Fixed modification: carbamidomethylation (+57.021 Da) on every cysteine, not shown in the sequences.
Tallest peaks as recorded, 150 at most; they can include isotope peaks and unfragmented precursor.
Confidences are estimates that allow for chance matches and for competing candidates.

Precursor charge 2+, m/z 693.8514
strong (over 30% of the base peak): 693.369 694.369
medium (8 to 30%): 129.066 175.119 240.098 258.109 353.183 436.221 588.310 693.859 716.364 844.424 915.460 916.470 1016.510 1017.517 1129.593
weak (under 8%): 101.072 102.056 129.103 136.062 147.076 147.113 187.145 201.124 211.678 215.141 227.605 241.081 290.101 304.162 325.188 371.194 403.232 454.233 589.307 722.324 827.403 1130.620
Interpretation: EQLTAQQGQVER [very high]
Modifications: none; Chemical formula: C56H95N19O22; Theoretical neutral mass: 1385.6899 Da; Error: -1.2 ppm; Explained intensity: 54%; Backbone bonds with an ion: 9 of 11; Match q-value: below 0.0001; From protein: Efflux transporter, RND family, MFP subunit (MXAN_7147, Q1CWG3); Residues: 204-215; Species: Myxococcus xanthus; Order taken from the database: E1-Q2, G8-Q9
Annotation: 258.109 is b2, 240.098 is b2-18, 1016.510 is y9, 915.460 is y8, 175.119 is y1, 844.424 is y7, 716.364 is y6, 588.310 is y5, 1129.593 is y10, 916.470 is y8 isotope, 353.183 is b3-18, 1017.517 is y9 isotope, 304.162 is y2, 101.072 is Imm-Q, 102.056 is a1, 827.403 is y7-17, 215.141 is LT internal, 187.145 is LT-28 internal, 371.194 is b3, 403.232 is y3, 589.307 is y5 isotope, 241.081 is b2-17, 454.233 is b4-18

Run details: The sample was taken from Myxococcus xanthus DK 1622. The sample: strain: DK1622 derivative. Protein cleavage by trypsin. Instrument = Q Exactive.